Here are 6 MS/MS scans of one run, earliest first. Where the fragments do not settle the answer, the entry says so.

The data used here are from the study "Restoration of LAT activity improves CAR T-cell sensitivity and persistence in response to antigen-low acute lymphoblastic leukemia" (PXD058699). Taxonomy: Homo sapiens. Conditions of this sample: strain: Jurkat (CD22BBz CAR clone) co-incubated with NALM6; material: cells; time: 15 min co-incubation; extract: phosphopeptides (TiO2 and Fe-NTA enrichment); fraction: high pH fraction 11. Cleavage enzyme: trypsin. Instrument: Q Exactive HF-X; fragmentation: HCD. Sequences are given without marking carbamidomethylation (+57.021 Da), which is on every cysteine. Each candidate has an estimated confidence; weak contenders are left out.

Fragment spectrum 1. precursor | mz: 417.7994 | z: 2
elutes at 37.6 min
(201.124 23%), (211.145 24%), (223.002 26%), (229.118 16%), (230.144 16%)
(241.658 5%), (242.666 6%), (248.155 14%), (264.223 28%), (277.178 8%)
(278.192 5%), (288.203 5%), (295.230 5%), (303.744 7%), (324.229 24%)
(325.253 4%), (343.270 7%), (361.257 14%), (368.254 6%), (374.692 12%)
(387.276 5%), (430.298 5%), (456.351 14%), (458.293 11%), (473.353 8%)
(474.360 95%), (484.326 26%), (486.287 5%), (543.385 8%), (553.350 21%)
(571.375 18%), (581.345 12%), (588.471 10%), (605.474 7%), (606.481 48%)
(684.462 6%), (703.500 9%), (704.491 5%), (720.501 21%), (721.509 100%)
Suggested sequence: IDK(+4)PILK(+4) 50%; else LDK(+4)PLLK(+4) 50%
The sequence fits with Ile and with Leu.
Annotated peaks, taking the likeliest candidate:
201.124 a2
211.145 int PI
229.118 b2
248.155 int DK(+4)
264.223 y2
295.230 y5-NH3^2+
303.744 y5^2+
324.229 int PIL
361.257 y6^2+
430.298 a4
456.351 y4-H2O
458.293 b4
474.360 y4
543.385 a5
571.375 b5
606.481 y5
684.462 b6
703.500 y6-H2O
721.509 y6

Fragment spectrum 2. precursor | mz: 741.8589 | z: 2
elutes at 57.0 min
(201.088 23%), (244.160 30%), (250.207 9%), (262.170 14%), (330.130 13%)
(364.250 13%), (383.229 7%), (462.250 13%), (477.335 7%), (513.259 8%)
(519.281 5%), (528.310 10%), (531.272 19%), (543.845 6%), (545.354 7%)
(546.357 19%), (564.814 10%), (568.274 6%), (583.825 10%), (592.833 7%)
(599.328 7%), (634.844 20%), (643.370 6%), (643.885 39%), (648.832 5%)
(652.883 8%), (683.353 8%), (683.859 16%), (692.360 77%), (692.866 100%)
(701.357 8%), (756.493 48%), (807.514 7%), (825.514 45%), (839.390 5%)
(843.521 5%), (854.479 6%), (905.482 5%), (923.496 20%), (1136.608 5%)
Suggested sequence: AEEK(+4)S(ph)PIS(ph)INVK(+4) 99%
Modifications: a SILAC label on K4, phosphorylation on S5, phosphorylation on S8 and a SILAC label on K12 | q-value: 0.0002 | Protein's organism: Homo sapiens | Order taken from the database: A1-E2, P6-I7, V11-K12
Annotated peaks:
201.088 b2
244.160 int EK(+4)-H2O
250.207 y2
262.170 int EK(+4)
330.130 b3
364.250 y3
462.250 b4
477.335 y4
528.310 y9-H3PO4^2+
531.272 b5-H3PO4
546.357 y5-H3PO4
568.274 b10-H3PO4^2+
592.833 y10-H3PO4^2+
692.866 precursor-H3PO4^2+
756.493 y7-H3PO4
839.390 b7
854.479 y7
923.496 y8-H3PO4

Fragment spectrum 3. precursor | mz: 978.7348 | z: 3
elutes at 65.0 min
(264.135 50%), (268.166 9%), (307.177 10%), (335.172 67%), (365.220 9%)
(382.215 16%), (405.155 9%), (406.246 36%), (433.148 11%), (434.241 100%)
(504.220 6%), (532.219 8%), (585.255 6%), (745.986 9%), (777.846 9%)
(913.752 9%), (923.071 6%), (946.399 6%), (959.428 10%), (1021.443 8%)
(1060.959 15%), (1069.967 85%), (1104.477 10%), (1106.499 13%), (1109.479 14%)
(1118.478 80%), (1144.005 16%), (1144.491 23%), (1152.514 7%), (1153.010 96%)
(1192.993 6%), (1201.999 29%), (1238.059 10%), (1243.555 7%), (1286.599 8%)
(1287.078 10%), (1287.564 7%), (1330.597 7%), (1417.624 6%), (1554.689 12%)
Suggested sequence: S(ph)PPAVPS(ph)PPSSTDHSSHFSNFNDNSR(+6) 95%
Modifications: phosphorylation on S1, phosphorylation on S7 and a heavy SILAC label on R26 | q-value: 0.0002 | Protein's organism: Homo sapiens | Order taken from the database: P2-A4, P6-S7, P9-D13, S19-D23, N24-R26
Annotated peaks:
264.135 b3-H3PO4
268.166 int PAV
335.172 b4-H3PO4
365.220 int PPAV
382.215 y3
405.155 a4
433.148 b4
434.241 b5-H3PO4
504.220 a5
532.219 b5
585.255 int PPSSTD
777.846 y13^2+
923.071 y25^3+
959.428 y8
1021.443 y18^2+
1060.959 y19-H2O^2+
1069.967 y19^2+
1104.477 y20-H3PO4^2+
1106.499 y9
1153.010 y21-H3PO4^2+
1192.993 y21-H2O^2+
1201.999 y21^2+
1238.059 y23-H3PO4^2+
1243.555 y10
1286.599 y24-H3PO4^2+
1330.597 y11
1417.624 y12
1554.689 y13

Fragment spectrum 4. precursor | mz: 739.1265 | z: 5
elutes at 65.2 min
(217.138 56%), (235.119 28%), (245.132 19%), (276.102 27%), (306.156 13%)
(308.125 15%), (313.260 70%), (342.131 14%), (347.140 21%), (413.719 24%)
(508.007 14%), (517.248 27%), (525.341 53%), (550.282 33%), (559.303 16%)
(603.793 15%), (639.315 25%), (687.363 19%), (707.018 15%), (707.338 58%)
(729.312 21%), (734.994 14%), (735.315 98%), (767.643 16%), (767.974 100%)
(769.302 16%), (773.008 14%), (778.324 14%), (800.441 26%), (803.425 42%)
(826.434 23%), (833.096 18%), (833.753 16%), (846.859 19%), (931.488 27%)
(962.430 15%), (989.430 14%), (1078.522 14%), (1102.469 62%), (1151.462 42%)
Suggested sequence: MLPHAPGVQM(ox)QAIPEDAVHEDS(ph)GDEDGEDPDK(+4)R(+6) 90%
Modifications: oxidation on M10, phosphorylation on S22, a SILAC label on K32 and a heavy SILAC label on R33 | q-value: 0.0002 | Protein's organism: Homo sapiens | Order taken from the database: M1-L2, P3-A5, P6-V8, P14-D26, G27-D29, P30-D31, K32-R33
Annotated peaks:
217.138 a2
235.119 int PH
245.132 b2
276.102 int QM(ox)
306.156 int PHA
313.260 y2
342.131 int PED
347.140 int M(ox)QA
413.719 y7^2+
525.341 y4
550.282 b5
559.303 int PHAPGV
603.793 b11^2+
639.315 b12^2+
767.974 y20^3+
778.324 y14-H3PO4^2+
803.425 b8
826.434 y7
846.859 y15-H3PO4^2+
931.488 b9
989.430 y18-H3PO4^2+
1078.522 b10
1102.469 y20-H3PO4^2+
1151.462 y20^2+

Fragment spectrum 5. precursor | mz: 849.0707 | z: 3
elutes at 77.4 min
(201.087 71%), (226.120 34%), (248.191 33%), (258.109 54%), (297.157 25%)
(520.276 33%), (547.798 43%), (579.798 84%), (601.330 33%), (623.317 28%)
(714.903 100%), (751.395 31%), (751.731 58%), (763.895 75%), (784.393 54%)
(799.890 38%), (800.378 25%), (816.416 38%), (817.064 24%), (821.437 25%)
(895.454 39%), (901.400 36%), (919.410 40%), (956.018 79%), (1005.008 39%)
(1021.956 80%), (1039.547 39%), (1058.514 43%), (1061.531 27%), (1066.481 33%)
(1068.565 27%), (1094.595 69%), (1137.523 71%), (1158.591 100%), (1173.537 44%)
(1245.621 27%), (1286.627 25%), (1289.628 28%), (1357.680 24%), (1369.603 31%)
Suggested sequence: R(+6)QS(ph)FGGSLFAYSPGGAHGM(ox)LSSPK(+4) 70%; else R(+6)QSFGGS(ph)LFAYSPGGAHGM(ox)LSSPK(+4) 15%
The fragments leave the site open.
Protein's organism: Homo sapiens
Annotated peaks, taking the likeliest candidate:
248.191 y2
520.276 b10-H3PO4^2+
547.798 y12-CH4SO^2+
579.798 y12^2+
623.317 y13^2+
816.416 precursor-H3PO4^3+
821.437 b8-H3PO4
901.400 b8-H2O
919.410 b8
1039.547 b10-H3PO4
1061.531 y11
1066.481 b9
1094.595 y12-CH4SO
1137.523 b10
1158.591 y12
1245.621 y13
1289.628 b12-H3PO4
1369.603 b12-H2O

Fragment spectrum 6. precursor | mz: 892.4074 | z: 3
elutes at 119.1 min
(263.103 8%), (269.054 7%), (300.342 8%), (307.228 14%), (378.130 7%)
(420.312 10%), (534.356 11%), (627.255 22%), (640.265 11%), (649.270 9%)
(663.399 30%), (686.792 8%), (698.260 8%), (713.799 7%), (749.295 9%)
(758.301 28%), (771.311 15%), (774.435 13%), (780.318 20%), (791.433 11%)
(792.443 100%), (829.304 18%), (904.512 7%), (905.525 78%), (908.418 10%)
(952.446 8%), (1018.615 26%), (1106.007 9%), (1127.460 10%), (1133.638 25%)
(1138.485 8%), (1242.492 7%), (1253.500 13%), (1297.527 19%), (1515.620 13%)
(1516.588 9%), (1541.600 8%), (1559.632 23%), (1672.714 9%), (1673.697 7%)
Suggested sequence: TS(ph)FDDR(+6)LEDDDFDLIEENLGVK(+4) 50%; else T(ph)SFDDR(+6)LEDDDFDLIEENLGVK(+4) 45%
The fragments leave the site open.
Protein's organism: Homo sapiens
Annotated peaks, taking the likeliest candidate:
263.103 int FD
269.054 b2
307.228 y3
378.130 int FDD
420.312 y4
534.356 y5
649.270 b11-H3PO4^2+
663.399 y6
698.260 b11^2+
774.435 y7-H2O
780.318 b13-H3PO4^2+
792.443 y7
829.304 b13^2+
905.525 y8
952.446 b8-H3PO4
1018.615 y9
1133.638 y10
1297.527 b11-H3PO4
1559.632 b13-H3PO4
1672.714 b14-H3PO4